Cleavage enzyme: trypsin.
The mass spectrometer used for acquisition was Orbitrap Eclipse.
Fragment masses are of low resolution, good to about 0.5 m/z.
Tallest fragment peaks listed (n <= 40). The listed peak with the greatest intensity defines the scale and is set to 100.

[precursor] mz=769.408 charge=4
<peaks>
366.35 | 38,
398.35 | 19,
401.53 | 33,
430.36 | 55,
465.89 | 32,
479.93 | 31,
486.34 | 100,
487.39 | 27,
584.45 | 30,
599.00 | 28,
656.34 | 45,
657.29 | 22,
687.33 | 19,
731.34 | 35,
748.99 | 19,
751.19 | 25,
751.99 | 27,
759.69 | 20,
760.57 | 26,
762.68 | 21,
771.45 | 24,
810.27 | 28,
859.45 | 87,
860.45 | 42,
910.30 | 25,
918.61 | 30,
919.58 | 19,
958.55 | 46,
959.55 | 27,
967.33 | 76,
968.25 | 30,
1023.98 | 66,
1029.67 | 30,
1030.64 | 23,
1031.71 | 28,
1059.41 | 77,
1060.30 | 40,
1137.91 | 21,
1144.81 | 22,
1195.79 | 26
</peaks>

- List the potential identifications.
  VRGDVGM(ox)AGVAIDTVEDTKILFDGIPLEK [high]

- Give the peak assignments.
  366.35 -> b7++, 430.36 -> b9++, 479.93 -> b10++, 486.34 -> y4+, 487.39 -> y4+ isotope, 584.45 -> b6+, 656.34 -> y6+, 657.29 -> y6+ isotope, 731.34 -> b7+, 771.45 -> y7+, 859.45 -> b9+ or y15++, 918.61 -> y8+, 919.58 -> y8+ isotope, 958.55 -> b10+, 959.55 -> b10+ isotope, 967.33 -> y17++, 1023.98 -> y18++, 1029.67 -> b11+, 1030.64 -> b11+ isotope, 1031.71 -> y9+, 1059.41 -> y19++, 1144.81 -> y10+

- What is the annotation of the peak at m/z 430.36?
  m/z 430.36 corresponds to b9++, i.e. the first 9 residues (VRGDVGMAG), charge 2+.

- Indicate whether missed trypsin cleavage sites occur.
  2 altogether: after R2 and K19.

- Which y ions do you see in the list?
  y4, y6, y7, y8, y9, y10, y17, y18 and y19.